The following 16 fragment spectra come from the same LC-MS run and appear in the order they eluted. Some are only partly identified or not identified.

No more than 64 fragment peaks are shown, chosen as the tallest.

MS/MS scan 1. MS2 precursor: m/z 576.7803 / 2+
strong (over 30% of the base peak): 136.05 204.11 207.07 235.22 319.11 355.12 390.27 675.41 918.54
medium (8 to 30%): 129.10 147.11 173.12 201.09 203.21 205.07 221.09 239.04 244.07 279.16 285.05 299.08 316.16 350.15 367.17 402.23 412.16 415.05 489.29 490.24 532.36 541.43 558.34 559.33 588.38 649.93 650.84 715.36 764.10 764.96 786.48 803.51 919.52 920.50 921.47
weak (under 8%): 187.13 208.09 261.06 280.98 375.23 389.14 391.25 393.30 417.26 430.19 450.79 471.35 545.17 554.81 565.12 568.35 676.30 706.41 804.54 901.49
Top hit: AYDQSVVAN[Deamidated]GK
ID confidence: high, 98%
Precursor mass error: +0.2 ppm; Share of listed intensity explained: 56%; Backbone bonds with an ion: 10 of 10; Species: Ruminiclostridium cellulolyticum
Annotation: 147.11 is y1; 204.11 is y2; 319.11 is y3; 390.27 is y4; 489.29 is y5; 588.38 is y6; 675.41 is y7; 803.51 is y8; 402.23 is y8 2+; 918.54 is y9; 541.43 is y10 2+; 235.22 is b2; 350.15 is b3; 565.12 is b5; 129.10 is y1-H2O; 187.13 is y2-NH3; 471.35 is y5-H2O; 786.48 is y8-NH3; 393.30 is y8-H2O 2+; 901.49 is y9-NH3; 450.79 is y9-H2O 2+; 207.07 is a2; 136.05 is imm. Y; 391.25 is y4 M+1; 490.24 is y5 M+1; 676.30 is y7 M+1; 804.54 is y8 M+1; 919.52 is y9 M+1

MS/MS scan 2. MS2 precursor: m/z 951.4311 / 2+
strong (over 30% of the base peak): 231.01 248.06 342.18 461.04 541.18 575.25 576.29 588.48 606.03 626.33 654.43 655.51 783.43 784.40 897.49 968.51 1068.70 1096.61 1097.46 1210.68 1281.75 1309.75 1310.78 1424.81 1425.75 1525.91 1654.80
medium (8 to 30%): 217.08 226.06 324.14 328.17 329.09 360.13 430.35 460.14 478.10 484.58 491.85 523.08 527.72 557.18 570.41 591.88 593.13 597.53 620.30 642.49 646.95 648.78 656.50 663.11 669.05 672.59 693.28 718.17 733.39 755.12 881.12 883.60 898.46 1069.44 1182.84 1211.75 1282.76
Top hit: NGRVNIENAQNVDTEND
ID confidence: high, 99%
Precursor mass error: -1.8 ppm; Share of listed intensity explained: 48%; Backbone bonds with an ion: 11 of 16; Species: Ruminiclostridium cellulolyticum; Cleavage: one end was not made by the enzyme
Annotation: 248.06 is y2; 478.10 is y4; 593.13 is y5; 328.17 is b3; 654.43 is b6; 783.43 is b7; 897.49 is b8; 968.51 is b9; 1096.61 is b10; 1210.68 is b11; 606.03 is b11 2+; 1309.75 is b12; 1424.81 is b13; 1525.91 is b14; 1654.80 is b15; 360.13 is y3-NH3; 460.14 is y4-H2O; 575.25 is y5-H2O; 898.46 is b8 M+1; 1097.46 is b10 M+1; 1211.75 is b11 M+1; 1310.78 is b12 M+1; 1425.75 is b13 M+1

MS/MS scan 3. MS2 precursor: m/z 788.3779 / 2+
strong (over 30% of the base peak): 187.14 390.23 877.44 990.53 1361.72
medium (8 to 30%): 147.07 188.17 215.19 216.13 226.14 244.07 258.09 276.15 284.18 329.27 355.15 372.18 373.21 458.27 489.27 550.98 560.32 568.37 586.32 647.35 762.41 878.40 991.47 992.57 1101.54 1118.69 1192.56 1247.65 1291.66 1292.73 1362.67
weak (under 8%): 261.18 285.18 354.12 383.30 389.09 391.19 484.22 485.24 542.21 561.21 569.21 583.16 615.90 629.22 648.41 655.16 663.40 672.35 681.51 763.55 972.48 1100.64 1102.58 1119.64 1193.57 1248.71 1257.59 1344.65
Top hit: TINEQLN[Deamidated]DSAVNEK
ID confidence: high, 98%
Precursor mass error: -0.7 ppm; Share of listed intensity explained: 72%; Backbone bonds with an ion: 12 of 13; Species: Ruminiclostridium cellulolyticum
Annotation: 147.07 is y1; 276.15 is y2; 390.23 is y3; 489.27 is y4; 560.32 is y5; 647.35 is y6; 762.41 is y7; 877.44 is y8; 990.53 is y9; 1118.69 is y10; 1247.65 is y11; 1361.72 is y12; 215.19 is b2; 329.27 is b3; 458.27 is b4; 586.32 is b5; 372.18 is y3-H2O; 972.48 is y9-H2O; 1100.64 is y10-H2O; 1101.54 is y10-NH3; 550.98 is y10-H2O 2+; 1344.65 is y12-NH3; 672.35 is y12-H2O 2+; 568.37 is b5-H2O; 187.14 is a2; 391.19 is y3 M+1; 561.21 is y5 M+1; 648.41 is y6 M+1; 763.55 is y7 M+1; 878.40 is y8 M+1; 991.47 is y9 M+1; 1102.58 is y10-NH3 M+1; 1119.64 is y10 M+1; 1248.71 is y11 M+1; 1362.67 is y12 M+1

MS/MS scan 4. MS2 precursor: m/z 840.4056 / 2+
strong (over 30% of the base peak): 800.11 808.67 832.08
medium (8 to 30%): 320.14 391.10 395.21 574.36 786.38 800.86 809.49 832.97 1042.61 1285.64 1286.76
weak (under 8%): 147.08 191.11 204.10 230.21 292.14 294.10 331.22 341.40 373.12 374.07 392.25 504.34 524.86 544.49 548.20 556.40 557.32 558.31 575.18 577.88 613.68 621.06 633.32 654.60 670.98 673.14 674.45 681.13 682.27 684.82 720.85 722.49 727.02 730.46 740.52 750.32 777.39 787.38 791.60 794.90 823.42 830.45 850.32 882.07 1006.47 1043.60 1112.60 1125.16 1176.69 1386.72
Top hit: W[Dioxidation]TALAVRPDQDTM[Oxidation]K
ID confidence: fairly high, 90%
Precursor mass error: -1.1 ppm; Share of listed intensity explained: 23%; Backbone bonds with an ion: 9 of 13; Species: Ruminiclostridium cellulolyticum
Annotation: 147.08 is y1; 294.10 is y2; 395.21 is y3; 850.32 is y7; 1006.47 is y8; 1176.69 is y10; 320.14 is b2; 391.10 is b3; 504.34 is b4; 674.45 is b6; 830.45 is b7; 1042.61 is b9; 1285.64 is b11; 1386.72 is b12; 373.12 is b3-H2O; 191.11 is a1; 292.14 is a2; 392.25 is b3 M+1; 1043.60 is b9 M+1

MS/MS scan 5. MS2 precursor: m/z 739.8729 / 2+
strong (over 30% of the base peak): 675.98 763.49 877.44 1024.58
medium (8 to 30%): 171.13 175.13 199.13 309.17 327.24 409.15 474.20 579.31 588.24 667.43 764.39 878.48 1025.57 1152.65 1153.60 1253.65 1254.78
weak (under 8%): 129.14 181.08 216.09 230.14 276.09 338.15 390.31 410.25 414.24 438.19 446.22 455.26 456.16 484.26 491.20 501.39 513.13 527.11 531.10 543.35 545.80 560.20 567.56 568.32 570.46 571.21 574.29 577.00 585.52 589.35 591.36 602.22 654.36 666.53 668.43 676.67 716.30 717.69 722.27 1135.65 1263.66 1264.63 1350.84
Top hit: GAPTQFNPSGIAYR
ID confidence: high, 99%
Precursor mass error: -0.1 ppm; Share of listed intensity explained: 71%; Backbone bonds with an ion: 11 of 13; Species: Ruminiclostridium cellulolyticum; Cleavage: one end was not made by the enzyme
Annotation: 175.13 is y1; 338.15 is y2; 409.15 is y3; 579.31 is y5; 666.53 is y6; 763.49 is y7; 877.44 is y8; 1024.58 is y9; 1152.65 is y10; 577.00 is y10 2+; 1253.65 is y11; 1350.84 is y12; 675.98 is y12 2+; 129.14 is b2; 327.24 is b4; 455.26 is b5; 602.22 is b6; 716.30 is b7; 1135.65 is y10-NH3; 309.17 is b4-H2O; 438.19 is b5-NH3; 574.29 is a6; 764.39 is y7 M+1; 878.48 is y8 M+1; 1025.57 is y9 M+1; 1153.60 is y10 M+1; 1254.78 is y11 M+1

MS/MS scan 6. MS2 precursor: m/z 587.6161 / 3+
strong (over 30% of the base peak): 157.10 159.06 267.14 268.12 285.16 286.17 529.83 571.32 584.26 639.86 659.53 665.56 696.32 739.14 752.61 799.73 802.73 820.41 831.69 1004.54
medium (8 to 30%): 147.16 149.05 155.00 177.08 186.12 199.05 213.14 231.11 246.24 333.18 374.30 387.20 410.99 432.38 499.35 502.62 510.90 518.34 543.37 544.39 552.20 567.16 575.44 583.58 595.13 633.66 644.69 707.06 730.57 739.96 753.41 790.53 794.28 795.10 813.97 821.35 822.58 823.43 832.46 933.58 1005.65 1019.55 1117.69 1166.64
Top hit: VGQFYM[Oxidation]DNMDAVKVK
ID confidence: fairly high, 85%
Alternative assignments: VGQFYMDNM[Oxidation]DAVKVK (very low, 10%)
The fragments leave the site open.
Precursor mass error: -0.5 ppm; Share of listed intensity explained: 38%; Backbone bonds with an ion: 12 of 14; Species: Ruminiclostridium cellulolyticum; Cleavage: one end was not made by the enzyme
Annotation for the leading candidate: 147.16 is y1; 246.24 is y2; 374.30 is y3; 659.53 is y6; 790.53 is y7; 1019.55 is y9; 1166.64 is y10; 584.26 is y10 2+; 665.56 is y11 2+; 739.14 is y12 2+; 802.73 is y13 2+; 831.69 is y14 2+; 157.10 is b2; 285.16 is b3; 432.38 is b4; 595.13 is b5; 552.20 is b9 2+; 644.69 is b11 2+; 822.58 is y14-H2O 2+; 267.14 is b3-H2O

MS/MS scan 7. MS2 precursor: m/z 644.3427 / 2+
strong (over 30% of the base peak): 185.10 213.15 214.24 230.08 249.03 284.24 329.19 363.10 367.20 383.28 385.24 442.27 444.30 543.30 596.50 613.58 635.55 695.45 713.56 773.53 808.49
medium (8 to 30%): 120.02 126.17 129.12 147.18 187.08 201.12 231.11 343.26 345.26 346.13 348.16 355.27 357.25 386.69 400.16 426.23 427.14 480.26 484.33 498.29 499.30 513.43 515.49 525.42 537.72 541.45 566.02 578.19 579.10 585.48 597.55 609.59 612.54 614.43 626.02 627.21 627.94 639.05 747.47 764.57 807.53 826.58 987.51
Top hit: VIAVTGATLVNDD
ID confidence: high, 99%
Precursor mass error: -0.7 ppm; Share of listed intensity explained: 36%; Backbone bonds with an ion: 9 of 12; Species: Ruminiclostridium cellulolyticum; Cleavage: one end was not made by the enzyme
Annotation: 249.03 is y2; 363.10 is y3; 747.47 is y7; 213.15 is b2; 284.24 is b3; 383.28 is b4; 484.33 is b5; 541.45 is b6; 713.56 is b8; 826.58 is b9; 987.51 is y10-NH3; 695.45 is b8-H2O; 808.49 is b9-H2O; 185.10 is a2; 355.27 is a4; 635.55 is precursor-H2O 2+

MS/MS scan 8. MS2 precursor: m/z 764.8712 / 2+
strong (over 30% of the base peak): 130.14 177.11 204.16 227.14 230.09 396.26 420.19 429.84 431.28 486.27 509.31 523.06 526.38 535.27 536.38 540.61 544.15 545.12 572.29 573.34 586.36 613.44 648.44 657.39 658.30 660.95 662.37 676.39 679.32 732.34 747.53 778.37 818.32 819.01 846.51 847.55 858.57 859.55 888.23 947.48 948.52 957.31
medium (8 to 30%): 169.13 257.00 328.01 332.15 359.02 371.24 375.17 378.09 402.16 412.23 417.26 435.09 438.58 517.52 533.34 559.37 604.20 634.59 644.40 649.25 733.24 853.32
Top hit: GFDNFTVVLDTDGK as its M+1 isotope
ID confidence: high, 99%
Share of listed intensity explained: 26%; Backbone bonds with an ion: 8 of 13; Species: Ruminiclostridium cellulolyticum
Annotation: 204.16 is y2; 420.19 is y4; 535.27 is y5; 648.44 is y6; 747.53 is y7; 846.51 is y8; 947.48 is y9; 662.37 is y12 2+; 402.16 is y4-H2O; 417.26 is b4-NH3; 177.11 is a2; 649.25 is y6 M+1; 948.52 is y9 M+1

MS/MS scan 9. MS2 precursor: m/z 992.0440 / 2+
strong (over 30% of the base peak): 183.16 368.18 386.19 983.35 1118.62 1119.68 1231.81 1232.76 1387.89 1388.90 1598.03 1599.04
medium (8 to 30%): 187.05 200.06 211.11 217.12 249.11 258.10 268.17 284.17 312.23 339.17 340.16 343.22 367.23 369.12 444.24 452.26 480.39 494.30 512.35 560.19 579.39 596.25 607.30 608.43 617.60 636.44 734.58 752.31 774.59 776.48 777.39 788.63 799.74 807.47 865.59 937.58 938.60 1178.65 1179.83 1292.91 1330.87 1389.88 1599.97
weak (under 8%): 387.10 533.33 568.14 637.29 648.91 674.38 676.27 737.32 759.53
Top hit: Q[Deamidated]AGQPIGVIPVDSIYTPVK
ID confidence: fairly high, 85%
Alternative assignments: QAGQ[Deamidated]PIGVIPVDSIYTPVK (very low, 10%)
The fragments leave the site open.
Precursor mass error: +0.5 ppm; Share of listed intensity explained: 60%; Backbone bonds with an ion: 10 of 18; Species: Ruminiclostridium cellulolyticum
Annotation for the leading candidate: 343.22 is y3; 444.24 is y4; 607.30 is y5; 807.47 is y7; 1118.62 is y10; 560.19 is y10 2+; 1231.81 is y11; 1330.87 is y12; 1387.89 is y13; 1598.03 is y15; 799.74 is y15 2+; 258.10 is b3; 386.19 is b4; 596.25 is b6; 752.31 is b8; 865.59 is b9; 183.16 is b2-H2O; 368.18 is b4-H2O; 579.39 is b6-NH3; 636.44 is b7-NH3; 734.58 is b8-H2O; 568.14 is a6; 983.35 is precursor-H2O 2+; 387.10 is b4 M+1; 1119.68 is y10 M+1; 1388.90 is y13 M+1; 1599.04 is y15 M+1

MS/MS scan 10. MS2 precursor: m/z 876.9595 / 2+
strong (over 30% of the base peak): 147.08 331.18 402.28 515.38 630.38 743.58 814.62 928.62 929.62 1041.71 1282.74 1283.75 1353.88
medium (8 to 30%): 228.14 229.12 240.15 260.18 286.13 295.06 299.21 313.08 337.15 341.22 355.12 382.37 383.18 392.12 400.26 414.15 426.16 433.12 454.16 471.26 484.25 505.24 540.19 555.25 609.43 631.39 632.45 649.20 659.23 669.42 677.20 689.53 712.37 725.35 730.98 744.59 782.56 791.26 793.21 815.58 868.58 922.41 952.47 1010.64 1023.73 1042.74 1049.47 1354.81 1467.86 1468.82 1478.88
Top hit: GDLNAD[Dehydrated]GSINALDIAALK
ID confidence: low, 60%
Alternative assignments: GDLNADGS[Dehydrated]INALDIAALK (very low, 25%)
The fragments leave the site open.
Species: Ruminiclostridium cellulolyticum
Annotation for the leading candidate: 147.08 is y1; 260.18 is y2; 331.18 is y3; 402.28 is y4; 515.38 is y5; 630.38 is y6; 743.58 is y7; 814.62 is y8; 928.62 is y9; 1041.71 is y10; 1282.74 is y13; 1353.88 is y14; 1467.86 is y15; 791.26 is y16 2+; 286.13 is b3; 400.26 is b4; 471.26 is b5; 712.37 is b8; 1010.64 is b11; 383.18 is b4-NH3; 454.16 is b5-NH3; 922.41 is b10-NH3; 540.19 is a6; 631.39 is y6 M+1; 744.59 is y7 M+1; 815.58 is y8 M+1; 929.62 is y9 M+1; 1042.74 is y10 M+1; 1283.75 is y13 M+1; 1354.81 is y14 M+1; 1468.82 is y15 M+1

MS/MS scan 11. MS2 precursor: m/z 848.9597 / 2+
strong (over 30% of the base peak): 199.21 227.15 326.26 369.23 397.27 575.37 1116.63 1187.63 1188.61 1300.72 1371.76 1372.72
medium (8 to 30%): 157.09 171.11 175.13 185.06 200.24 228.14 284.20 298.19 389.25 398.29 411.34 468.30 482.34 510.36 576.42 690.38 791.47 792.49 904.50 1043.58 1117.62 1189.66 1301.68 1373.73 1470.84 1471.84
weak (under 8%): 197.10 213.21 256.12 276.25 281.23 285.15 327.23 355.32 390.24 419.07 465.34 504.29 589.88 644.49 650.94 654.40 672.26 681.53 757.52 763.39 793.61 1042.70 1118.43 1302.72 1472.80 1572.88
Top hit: ILVAIAD[Dehydrated]DITDADLTR
ID confidence: low, 45%
Alternative assignments: ILVAIADD[Dehydrated]ITDADLTR (low, 45%)
The fragments leave the site open.
Species: Ruminiclostridium cellulolyticum
Annotation for the leading candidate: 175.13 is y1; 276.25 is y2; 389.25 is y3; 504.29 is y4; 575.37 is y5; 690.38 is y6; 791.47 is y7; 904.50 is y8; 1116.63 is y10; 1187.63 is y11; 1300.72 is y12; 650.94 is y12 2+; 1371.76 is y13; 1470.84 is y14; 227.15 is b2; 326.26 is b3; 397.27 is b4; 157.09 is y1-H2O; 199.21 is a2; 298.19 is a3; 482.34 is a5; 510.36 is b5 or y9 2+; 398.29 is b4 M+1; 576.42 is y5 M+1; 1117.62 is y10 M+1; 1188.61 is y11 M+1; 1301.68 is y12 M+1; 1372.72 is y13 M+1; 1471.84 is y14 M+1

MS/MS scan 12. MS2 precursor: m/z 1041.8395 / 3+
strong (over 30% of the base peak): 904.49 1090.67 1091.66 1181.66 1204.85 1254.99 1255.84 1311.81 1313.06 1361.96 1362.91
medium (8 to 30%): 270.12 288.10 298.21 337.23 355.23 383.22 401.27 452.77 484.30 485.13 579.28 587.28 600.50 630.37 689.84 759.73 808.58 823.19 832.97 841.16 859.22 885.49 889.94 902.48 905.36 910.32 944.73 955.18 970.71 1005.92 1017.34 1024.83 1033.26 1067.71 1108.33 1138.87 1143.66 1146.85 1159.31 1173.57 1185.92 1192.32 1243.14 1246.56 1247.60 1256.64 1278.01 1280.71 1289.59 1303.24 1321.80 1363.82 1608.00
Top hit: ADTITITDLN[Deamidated]GTEGLNNVVNYPGYGAHFR
ID confidence: low, 60%
Alternative assignments: ADTITITDLNGTEGLN[Deamidated]NVVNYPGYGAHFR (very low, 15%); ADTITITDLNGTEGLNN[Deamidated]VVNYPGYGAHFR (very low, 15%)
The fragments leave the site open.
Species: Ruminiclostridium cellulolyticum
Annotation for the leading candidate: 587.28 is y5; 904.49 is y8; 452.77 is y8 2+; 1181.66 is y10; 1280.71 is y11; 889.94 is y16 2+; 1033.26 is y19 2+; 1090.67 is y20 2+; 1204.85 is y22 2+; 1254.99 is y23 2+; 1311.81 is y24 2+; 1361.96 is y25 2+; 288.10 is b3; 401.27 is b4; 1159.31 is b22 2+; 270.12 is b3-H2O; 383.22 is b4-H2O; 484.30 is b5-H2O; 905.36 is y8 M+1

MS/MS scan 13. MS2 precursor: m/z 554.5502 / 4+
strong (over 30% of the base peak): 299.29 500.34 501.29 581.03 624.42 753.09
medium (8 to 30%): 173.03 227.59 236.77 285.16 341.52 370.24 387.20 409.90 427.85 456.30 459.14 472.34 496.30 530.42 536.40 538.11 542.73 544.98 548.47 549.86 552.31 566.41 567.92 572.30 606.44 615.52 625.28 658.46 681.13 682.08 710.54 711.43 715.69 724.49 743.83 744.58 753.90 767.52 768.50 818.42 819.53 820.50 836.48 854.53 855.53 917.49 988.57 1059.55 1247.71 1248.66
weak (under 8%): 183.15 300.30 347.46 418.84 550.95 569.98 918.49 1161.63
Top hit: ERTIPIGSISTAAVHEYLEK as its M+1 isotope
ID confidence: high, 99%
Share of listed intensity explained: 63%; Backbone bonds with an ion: 13 of 19; Species: Ruminiclostridium cellulolyticum
Annotation: 552.31 is y4; 818.42 is y6; 409.90 is y6 2+; 917.49 is y7; 988.57 is y8; 1059.55 is y9; 530.42 is y9 2+; 581.03 is y10 2+; 1247.71 is y11; 624.42 is y11 2+; 681.13 is y12 2+; 724.49 is y13 2+; 753.09 is y14 2+; 387.20 is b3; 500.34 is b4; 299.29 is b5 2+; 710.54 is b6; 854.53 is b8; 427.85 is b8 2+; 615.52 is y11-H2O 2+; 370.24 is b3-NH3; 836.48 is b8-H2O; 418.84 is b8-H2O 2+; 472.34 is a4; 767.52 is b7 or b15 2+; 549.86 is precursor-H2O 4+; 501.29 is b4 M+1; 819.53 is y6 M+1; 855.53 is b8 M+1; 918.49 is y7 M+1

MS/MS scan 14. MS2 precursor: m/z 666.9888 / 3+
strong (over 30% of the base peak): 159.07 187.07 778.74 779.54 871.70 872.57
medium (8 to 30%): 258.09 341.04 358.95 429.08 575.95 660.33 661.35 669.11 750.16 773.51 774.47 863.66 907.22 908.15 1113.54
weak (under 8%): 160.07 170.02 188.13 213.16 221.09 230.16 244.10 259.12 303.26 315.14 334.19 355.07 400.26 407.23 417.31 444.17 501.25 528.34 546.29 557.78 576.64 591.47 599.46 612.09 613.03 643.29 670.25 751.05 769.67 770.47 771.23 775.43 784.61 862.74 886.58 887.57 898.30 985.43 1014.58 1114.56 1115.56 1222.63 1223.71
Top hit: DAAWGYIADQILNENGVK plus a sodium ion in place of a proton (+21.982 Da), site not determined
ID confidence: fairly high, 90%
Species: Ruminiclostridium cellulolyticum
Annotation: 303.26 is y3; 417.31 is y4; 546.29 is y5; 660.33 is y6; 773.51 is y7; 886.58 is y8; 1014.58 is y9; 1222.63 is y11; 750.16 is y13 2+; 778.74 is y14 2+; 871.70 is y15 2+; 907.22 is y16 2+; 187.07 is b2; 258.09 is b3; 444.17 is b4; 501.25 is b5; 985.43 is b9; 1113.54 is b10; 400.26 is y4-NH3; 528.34 is y5-H2O; 643.29 is y6-NH3; 230.16 is a3; 159.07 is imm. W; 774.47 is y7 M+1; 887.57 is y8 M+1; 1114.56 is b10 M+1; 1223.71 is y11 M+1

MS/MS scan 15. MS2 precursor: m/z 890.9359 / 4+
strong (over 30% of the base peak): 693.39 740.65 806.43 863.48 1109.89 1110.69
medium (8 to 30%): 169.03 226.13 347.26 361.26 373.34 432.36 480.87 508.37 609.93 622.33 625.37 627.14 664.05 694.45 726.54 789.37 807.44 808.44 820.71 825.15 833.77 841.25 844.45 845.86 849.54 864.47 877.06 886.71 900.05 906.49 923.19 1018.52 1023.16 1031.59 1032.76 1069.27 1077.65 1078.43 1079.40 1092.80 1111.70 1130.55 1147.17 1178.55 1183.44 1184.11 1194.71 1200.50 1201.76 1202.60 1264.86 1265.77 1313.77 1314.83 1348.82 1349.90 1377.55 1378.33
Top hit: HGITVNAIGPAYFPSEM[Oxidation]TDDILANEDFHN[Deamidated]LIK as its M+1 isotope
ID confidence: low, 45%
Alternative assignments: HGITVNAIGPAYFPSEM[Oxidation]TDDILANEDFHNLIK as its M+2 isotope (very low, 30%); HGITVNAIGPAYFPSEM[Oxidation]TDDILAN[Deamidated]EDFHNLIK as its M+1 isotope (very low, 15%)
Deamidation and a 13C precursor both add about 1 Da.
Species: Ruminiclostridium cellulolyticum
Annotation for the leading candidate: 373.34 is y3; 625.37 is y5; 1130.55 is y9; 1109.89 is y19 2+; 740.65 is y19 3+; 900.05 is y23 3+; 1377.55 is y24 2+; 508.37 is b5; 622.33 is b6; 693.39 is b7; 347.26 is b7 2+; 806.43 is b8; 863.48 is b9; 432.36 is b9 2+; 480.87 is b10 2+; 1031.59 is b11; 1194.71 is b12; 789.37 is b8-NH3 or y20 3+; 694.45 is b7 M+1; 807.44 is b8 M+1; 864.47 is b9 M+1; 1032.76 is b11 M+1

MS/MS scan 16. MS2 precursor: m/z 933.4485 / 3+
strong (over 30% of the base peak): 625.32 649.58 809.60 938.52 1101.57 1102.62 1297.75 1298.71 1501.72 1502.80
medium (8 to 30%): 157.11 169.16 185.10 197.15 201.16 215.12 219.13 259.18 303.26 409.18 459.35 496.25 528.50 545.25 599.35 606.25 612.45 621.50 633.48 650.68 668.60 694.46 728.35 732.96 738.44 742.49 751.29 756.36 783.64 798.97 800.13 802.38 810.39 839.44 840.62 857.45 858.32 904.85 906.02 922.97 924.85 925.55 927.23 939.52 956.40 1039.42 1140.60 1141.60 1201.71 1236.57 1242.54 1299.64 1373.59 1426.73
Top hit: AISATHIGPYETMQ[Deamidated]PVYEAIESYAR
ID confidence: medium, 75%
Annotation: 409.18 is y3; 496.25 is y4; 625.32 is y5; 738.44 is y6; 809.60 is y7; 938.52 is y8; 1101.57 is y9; 1297.75 is y11; 649.58 is y11 2+; 1426.73 is y12; 185.10 is b2; 694.46 is b7; 1140.60 is b11; 621.50 is b12 2+; 1501.72 is b14; 612.45 is b12-H2O 2+; 742.49 is b14-H2O 2+; 840.62 is b16-H2O 2+; 157.11 is y1-H2O or a2; 751.29 is b14 2+ or b8; 939.52 is y8 M+1; 1102.62 is y9 M+1; 1298.71 is y11 M+1; 1502.80 is b14 M+1

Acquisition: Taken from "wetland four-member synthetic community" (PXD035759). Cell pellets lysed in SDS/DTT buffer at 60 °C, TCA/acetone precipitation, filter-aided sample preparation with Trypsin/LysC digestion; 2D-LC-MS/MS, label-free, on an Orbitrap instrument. Sample conditions: organism: Ruminiclostridium cellulolyticum + Desulfovibrio vulgaris + Methanospirillum hungatei + Methanosaeta concilii; strain: H10 + Hildenborough + JF-1 + GP6; material: cells (quad-culture cell pellet); medium: modified VM medium with 10 g/L cellulose. The sample was digested using trypsin. Instrument: LTQ Orbitrap Elite (fragmentation by HCD). Low-resolution MS/MS; allow 0.5 m/z on fragment masses.